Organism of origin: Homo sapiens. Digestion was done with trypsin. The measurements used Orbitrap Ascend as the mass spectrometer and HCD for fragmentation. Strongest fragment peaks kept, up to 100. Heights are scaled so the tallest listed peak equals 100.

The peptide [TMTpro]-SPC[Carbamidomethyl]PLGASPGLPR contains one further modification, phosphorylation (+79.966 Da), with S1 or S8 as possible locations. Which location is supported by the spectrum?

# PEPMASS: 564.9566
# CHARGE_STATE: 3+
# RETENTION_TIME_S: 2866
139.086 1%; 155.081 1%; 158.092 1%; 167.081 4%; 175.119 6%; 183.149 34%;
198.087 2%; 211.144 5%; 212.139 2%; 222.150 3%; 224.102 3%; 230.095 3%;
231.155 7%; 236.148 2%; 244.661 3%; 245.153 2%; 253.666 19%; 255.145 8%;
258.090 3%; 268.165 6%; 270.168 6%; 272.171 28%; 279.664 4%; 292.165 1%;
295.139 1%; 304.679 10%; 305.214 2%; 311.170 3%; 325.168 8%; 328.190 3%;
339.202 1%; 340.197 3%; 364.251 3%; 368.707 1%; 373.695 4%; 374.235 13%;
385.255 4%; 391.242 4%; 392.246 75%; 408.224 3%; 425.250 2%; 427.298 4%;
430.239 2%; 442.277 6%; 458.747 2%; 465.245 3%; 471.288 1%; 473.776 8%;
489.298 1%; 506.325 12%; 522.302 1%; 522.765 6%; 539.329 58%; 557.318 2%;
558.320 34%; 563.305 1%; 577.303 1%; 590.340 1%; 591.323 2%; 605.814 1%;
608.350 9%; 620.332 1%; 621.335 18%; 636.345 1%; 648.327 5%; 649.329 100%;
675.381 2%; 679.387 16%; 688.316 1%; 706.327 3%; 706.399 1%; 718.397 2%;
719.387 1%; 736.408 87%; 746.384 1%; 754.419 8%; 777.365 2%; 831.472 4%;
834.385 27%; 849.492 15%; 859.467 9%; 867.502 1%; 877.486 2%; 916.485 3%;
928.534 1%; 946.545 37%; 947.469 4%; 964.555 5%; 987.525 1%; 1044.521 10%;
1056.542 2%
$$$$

Modification site S8, peptide [TMTpro]-SPC[Carbamidomethyl]PLGAS[Phospho]PGLPR. Judged by b1+ at 392.246, b3+ at 649.329 and y8+ at 834.385, the fit is to S8 and not to S1.

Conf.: 90%
Identified fragments:
649.33  b3+
736.41  y8-H3PO4+
392.25  b1+
539.33  y5+
946.55  y10-H3PO4+
183.15  int. PL-CO
272.17  y2+
834.39  y8+
621.34  a3+
679.39  y7-H3PO4+
849.49  y9-H3PO4+
304.68  y6-H3PO4++
1044.52  y10+
608.35  y6-H3PO4+
859.47  b5+
255.15  y2-NH3+
473.78  y10-H3PO4++
270.17  y5++
268.17  int. PLG
522.77  y10++
175.12  y1+
442.28  y4+
211.14  int. PL
947.47  y9+
385.26  y3+
831.47  a5+
364.25  a1+
340.20  y7-H3PO4++
916.49  b6+
258.09  int. PC[Carbamidomethyl]
230.10  int. PC[Carbamidomethyl]-CO
706.33  y6+
305.21  whole tag
1056.54  b8-H3PO4+
777.37  y7+
425.25  y4-NH3+
471.29  b2-H2O+
522.30  y5-NH3+
987.53  b7+
155.08  int. PG
688.32  y6-H2O+
368.71  y8-H3PO4++
746.38  b4+
339.20  int. PLGA
489.30  b2+
158.09  y1-NH3+